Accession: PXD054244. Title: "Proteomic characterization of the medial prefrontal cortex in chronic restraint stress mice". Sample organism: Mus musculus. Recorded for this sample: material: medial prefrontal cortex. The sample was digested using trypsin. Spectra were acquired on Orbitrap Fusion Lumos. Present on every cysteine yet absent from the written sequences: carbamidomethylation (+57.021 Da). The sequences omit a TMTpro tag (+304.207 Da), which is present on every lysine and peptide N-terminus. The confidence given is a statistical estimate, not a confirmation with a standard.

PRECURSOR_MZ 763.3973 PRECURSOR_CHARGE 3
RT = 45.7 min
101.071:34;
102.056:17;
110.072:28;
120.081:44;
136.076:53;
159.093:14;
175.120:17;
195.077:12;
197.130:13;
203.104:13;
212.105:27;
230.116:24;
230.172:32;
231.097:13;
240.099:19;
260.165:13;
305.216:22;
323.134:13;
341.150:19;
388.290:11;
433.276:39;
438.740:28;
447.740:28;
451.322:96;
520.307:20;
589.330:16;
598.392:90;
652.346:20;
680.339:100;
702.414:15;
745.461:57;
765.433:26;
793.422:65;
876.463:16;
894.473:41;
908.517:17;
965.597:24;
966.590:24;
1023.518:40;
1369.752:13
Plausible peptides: {"QSCITEQTQYFFK": "90%"}
Mods: only the fixed ones | Chemical formula: C91[13C]14H160N20[15N]4O30S | Monoisotopic mass: 2287.1804 Da | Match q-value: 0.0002 | Species: Mus musculus | Precursor neutral mass: 2287.170 Da
Ions assigned:
101.071:34 imm Q;
102.056:17 imm E;
110.072:28 ?;
120.081:44 imm F;
136.076:53 imm Y;
159.093:14 ?;
175.120:17 ?;
195.077:12 ?;
197.130:13 ?;
203.104:13 int. TE-CO;
212.105:27 int. QT-H2O;
230.116:24 int. QT;
230.172:32 ?;
231.097:13 int. TE;
240.099:19 ?;
260.165:13 ?;
305.216:22 intact tag;
323.134:13 ?;
341.150:19 ?;
388.290:11 ?;
433.276:39 b1;
438.740:28 ?;
447.740:28 ?;
451.322:96 y1;
520.307:20 b2;
589.330:16 ?;
598.392:90 y2;
652.346:20 a3;
680.339:100 b3;
702.414:15 ?;
745.461:57 y3;
765.433:26 a4;
793.422:65 b4;
876.463:16 b5-H2O;
894.473:41 b5;
908.517:17 y4;
965.597:24 ?;
966.590:24 ?;
1023.518:40 b6;
1369.752:13 ?